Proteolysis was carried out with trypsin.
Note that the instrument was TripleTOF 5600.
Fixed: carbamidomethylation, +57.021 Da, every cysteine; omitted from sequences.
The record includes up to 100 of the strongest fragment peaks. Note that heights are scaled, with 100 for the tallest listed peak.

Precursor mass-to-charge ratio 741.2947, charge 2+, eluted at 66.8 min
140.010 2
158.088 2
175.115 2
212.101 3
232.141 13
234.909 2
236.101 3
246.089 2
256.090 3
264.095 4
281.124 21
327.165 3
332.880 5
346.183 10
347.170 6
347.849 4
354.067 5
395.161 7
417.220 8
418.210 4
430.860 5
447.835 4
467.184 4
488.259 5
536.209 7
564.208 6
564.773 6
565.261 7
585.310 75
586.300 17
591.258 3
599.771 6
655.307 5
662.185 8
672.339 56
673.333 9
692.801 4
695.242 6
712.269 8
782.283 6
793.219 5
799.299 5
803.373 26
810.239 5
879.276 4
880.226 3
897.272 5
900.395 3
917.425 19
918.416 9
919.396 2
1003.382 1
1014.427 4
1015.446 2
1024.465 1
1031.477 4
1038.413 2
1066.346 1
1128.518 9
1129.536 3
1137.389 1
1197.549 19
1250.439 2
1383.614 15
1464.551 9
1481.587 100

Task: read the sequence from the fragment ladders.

Charge 2+ and m/z 741.2947 put the neutral mass of the precursor at 1480.575 Da.

The y series is read from the C-terminus and starts from water plus a proton (19.018):
y1 175.115: +156.097 = R
y2 232.141: +57.026 = G
y3 346.183: +114.042 = N
y4 417.220: +71.037 = A
y5 488.259: +71.039 = A
y6 585.310: +97.051 = P
y7 672.339: +87.029 = S
y8 803.373: +131.034 = M
y9 917.425: +114.052 = N
y10 1031.477: +114.052 = N
y11 1128.518: +97.041 = P
The last y ion falls 353.06 short of MH+, which corresponds to a gap of unknown composition

b ladder from the N-terminus, baseline proton = 1.007:
b(n) 354.067: +353.060 = a gap of unknown composition
b(n) 810.239: +456.172 = a gap of unknown composition
b(n) 897.272: +87.033 = S
b(n) 1250.439: +353.167 = a gap of unknown composition
The whole peptide (MH+ - H2O) lies 213.13 above the last b ion, matching a mass that would fit G + R

The steps fix [gap 353.060]PNNMSPAANGR, where a mass stands for residues that they leave open.

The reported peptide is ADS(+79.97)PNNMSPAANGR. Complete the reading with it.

Gap 353.060 -> ADS(+79.97) (353.062)
Whole peptide: calculated 1480.577 Da, measured 1480.575.

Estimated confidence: high
Peak annotations: 175.115: y1+ | 212.101: internal PN | 232.141: y2+ | 246.089: internal NM | 256.090: b3-H3PO4+ | 327.165: internal SPAA | 346.183: y3+ | 354.067: b3+ | 417.220: y4+ | 467.184: b5-H3PO4+ | 488.259: y5+ | 564.773: y11++ | 585.310: y6+ | 655.307: y7-NH3+ | 662.185: b6-NH3+ | 672.339: y7+ | 712.269: b7-H3PO4+ | 793.219: b7-NH3+ | 799.299: b8-H3PO4+ | 803.373: y8+ | 810.239: b7+ | 879.276: b8-H2O+ | 897.272: b8+ | 900.395: y9-NH3+ | 917.425: y9+ | 1014.427: y10-NH3+ | 1031.477: y10+ | 1038.413: b11-H3PO4+ | 1128.518: y11+ | 1197.549: y12-H3PO4+ | 1250.439: b12+ | 1481.587: precursor+